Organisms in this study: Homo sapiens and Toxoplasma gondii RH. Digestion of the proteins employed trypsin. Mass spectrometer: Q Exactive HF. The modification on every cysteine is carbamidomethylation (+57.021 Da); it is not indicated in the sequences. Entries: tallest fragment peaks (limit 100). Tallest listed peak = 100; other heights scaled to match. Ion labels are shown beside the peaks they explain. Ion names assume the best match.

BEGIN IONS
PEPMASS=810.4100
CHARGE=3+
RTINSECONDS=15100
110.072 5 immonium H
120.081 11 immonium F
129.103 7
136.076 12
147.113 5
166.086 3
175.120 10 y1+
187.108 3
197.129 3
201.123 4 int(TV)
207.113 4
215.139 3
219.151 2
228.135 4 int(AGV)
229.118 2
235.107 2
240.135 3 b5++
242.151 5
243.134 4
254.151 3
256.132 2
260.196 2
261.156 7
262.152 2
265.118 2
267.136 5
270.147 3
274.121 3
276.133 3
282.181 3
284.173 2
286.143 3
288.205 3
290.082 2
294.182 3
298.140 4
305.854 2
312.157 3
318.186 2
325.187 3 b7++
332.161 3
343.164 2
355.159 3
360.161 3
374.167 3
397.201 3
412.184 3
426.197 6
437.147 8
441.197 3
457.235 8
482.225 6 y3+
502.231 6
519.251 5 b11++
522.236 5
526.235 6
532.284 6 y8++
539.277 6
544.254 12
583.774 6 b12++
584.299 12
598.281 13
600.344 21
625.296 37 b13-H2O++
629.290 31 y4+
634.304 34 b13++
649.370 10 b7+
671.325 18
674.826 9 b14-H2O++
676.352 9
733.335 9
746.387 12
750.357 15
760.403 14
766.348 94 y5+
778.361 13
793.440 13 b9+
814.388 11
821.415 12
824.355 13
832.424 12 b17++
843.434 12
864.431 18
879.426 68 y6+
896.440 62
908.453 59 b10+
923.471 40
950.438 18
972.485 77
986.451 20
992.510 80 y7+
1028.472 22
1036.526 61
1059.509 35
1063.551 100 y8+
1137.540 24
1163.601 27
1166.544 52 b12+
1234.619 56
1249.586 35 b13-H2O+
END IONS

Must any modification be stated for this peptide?
Negative.

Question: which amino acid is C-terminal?
Arginine, written R.

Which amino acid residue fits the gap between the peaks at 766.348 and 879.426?
Gap: 113.078 | Match: leucine or isoleucine (L/I) | Residue mass: 113.084

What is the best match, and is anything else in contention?
RPPAGVASGDEETVALLHFFCR, almost certain, 99%

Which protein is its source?
Glutamic acid-rich protein, putative (BN1205_082990, V4ZNF6, Toxoplasma gondii), residues 1192 to 1213.

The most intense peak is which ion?
Ion y8+ is the peak at m/z 1063.551: the last 8 residues (ALLHFFCR), charge 1+.